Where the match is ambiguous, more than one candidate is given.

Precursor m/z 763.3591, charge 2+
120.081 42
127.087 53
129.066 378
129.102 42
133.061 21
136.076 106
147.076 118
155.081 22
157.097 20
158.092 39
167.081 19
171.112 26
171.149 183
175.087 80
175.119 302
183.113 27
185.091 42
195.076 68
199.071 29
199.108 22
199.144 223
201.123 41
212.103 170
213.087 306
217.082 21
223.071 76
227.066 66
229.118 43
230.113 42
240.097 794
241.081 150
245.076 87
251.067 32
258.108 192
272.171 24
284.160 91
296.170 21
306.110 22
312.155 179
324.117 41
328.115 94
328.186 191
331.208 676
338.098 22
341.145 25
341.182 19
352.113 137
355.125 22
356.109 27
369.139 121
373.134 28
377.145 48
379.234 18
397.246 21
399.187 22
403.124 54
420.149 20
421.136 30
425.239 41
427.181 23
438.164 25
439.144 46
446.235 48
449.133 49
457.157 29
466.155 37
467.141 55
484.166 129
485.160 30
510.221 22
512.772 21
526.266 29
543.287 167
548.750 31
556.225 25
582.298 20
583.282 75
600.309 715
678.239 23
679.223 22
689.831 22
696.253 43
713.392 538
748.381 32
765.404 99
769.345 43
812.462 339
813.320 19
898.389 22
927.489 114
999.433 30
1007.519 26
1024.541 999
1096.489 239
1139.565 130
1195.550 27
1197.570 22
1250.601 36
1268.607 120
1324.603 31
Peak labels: 127.087 int GP-CO; 129.102 int GV-CO; 155.081 int GP; 157.097 int GV; 158.092 y1-NH3+; 171.112 int LG; 175.119 y1+; 185.091 int DP-CO; 213.087 int DP; 217.082 int ED-CO; 227.066 int ED-H2O; 230.113 a2+; 240.097 b2-H2O+; 241.081 b2-NH3+; 245.076 int ED; 258.108 b2+; 312.155 int PDV; 328.115 int DPD; 328.186 int DVL; 331.208 y3+; 355.125 int QED-H2O; 369.139 b3-H2O+; 373.134 int QED; 425.239 int PDVL; 427.181 int DPDV; 446.235 y4+; 457.157 int EDPD; 484.166 b4-H2O+; 512.772 y10++; 526.266 y5-NH3+; 543.287 y5+; 582.298 y6-H2O+; 583.282 y6-NH3+; 600.309 y6+; 689.831 y13-H2O++; 713.392 y7+; 812.462 y8+; 813.320 b7+; 927.489 y9+; 1007.519 y10-NH3+; 1024.541 y10+; 1139.565 y11+; 1250.601 y12-H2O+; 1268.607 y12+
Candidates:
1) EQEDPDVLGPDGVR | 99%
Modified residues: none
Calculated monoisotopic mass: 1524.7056 Da
Error: -1.3 ppm
Taxon: Salpingoeca rosetta
Precursor neutral mass: 1524.704 Da

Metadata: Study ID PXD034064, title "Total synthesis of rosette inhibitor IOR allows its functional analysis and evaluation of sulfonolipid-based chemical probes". Photoaffinity probe (7.5 µM) labelling with UV crosslinking, then click chemistry to biotin-TAMRA. Streptavidin enrichment with on-bead trypsin/Lys-C digestion, or in-gel digestion. Nano-LC on a 50 cm C18 column, DDA on Q Exactive Plus/HF. Protease for the digest: trypsin.